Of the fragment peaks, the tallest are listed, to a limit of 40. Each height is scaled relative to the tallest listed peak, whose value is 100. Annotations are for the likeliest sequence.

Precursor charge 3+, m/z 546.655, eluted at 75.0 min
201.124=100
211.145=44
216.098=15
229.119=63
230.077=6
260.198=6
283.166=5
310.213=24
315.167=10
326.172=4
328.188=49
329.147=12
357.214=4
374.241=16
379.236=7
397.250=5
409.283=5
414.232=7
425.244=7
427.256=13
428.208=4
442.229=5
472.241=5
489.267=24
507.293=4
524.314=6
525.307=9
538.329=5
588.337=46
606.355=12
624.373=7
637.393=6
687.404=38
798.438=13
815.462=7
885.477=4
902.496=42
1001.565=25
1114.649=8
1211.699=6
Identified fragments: 260.198 = y2 +LK | 374.241 = y3 +N | 489.267 = y4 +D | 588.337 = y5 +V | 687.404 = y6 +V | 815.462 = y7 +Q | 902.496 = y8 +S | 1001.565 = y9 +V | 1114.649 = y10 +L | 1211.699 = y11 +P | 606.355 = y11(2+) | 229.119 = b2 +DL | 328.188 = b3 +V | 427.256 = b4 +V | 524.314 = b5 +P | 637.393 = b6 +L | 357.214 = y3-NH3 | 472.241 = y4-NH3 | 798.438 = y7-NH3 | 885.477 = y8-NH3 | 201.124 = a2 | 211.145 = internal PL | 216.098 = internal SQ | 230.077 = internal DN | 310.213 = internal VPL | 315.167 = internal VSQ | 329.147 = internal VDN | 409.283 = internal LVVP | 414.232 = internal VSQV | 442.229 = internal QVVD | 525.307 = internal PLVSQ | 624.373 = internal PLVSQV
ID: DLVVPLVSQVVDNLK
Reliability: secure
Modifications: none
Share of listed intensity explained: 94%
Cleavages seen: 12 of 14
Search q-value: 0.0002
Source protein: Apolipophorin isoform X1 (LOC113521068, A0A6J1X726)
Position in protein: 3032-3046
Protein's organism: Galleria mellonella
Neutral mass: 1636.943 Da
Order not fixed by the main ion series: D1-L2, L14-K15

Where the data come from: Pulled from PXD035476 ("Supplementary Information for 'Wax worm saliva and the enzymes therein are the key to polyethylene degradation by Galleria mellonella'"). The analysed material came from Galleria mellonella. Saliva diluted in Tris-Cl/NaCl/DTT/glycerol buffer; tryptic peptides separated on Easy-nLC 1000 with PepMap C18 (15 cm), 60 min gradient; Q Exactive HF, data-dependent top-15 HCD, positive mode; Sequest/Proteome Discoverer search. Proteolytic enzyme: trypsin. Spectrometer: Q Exactive HF.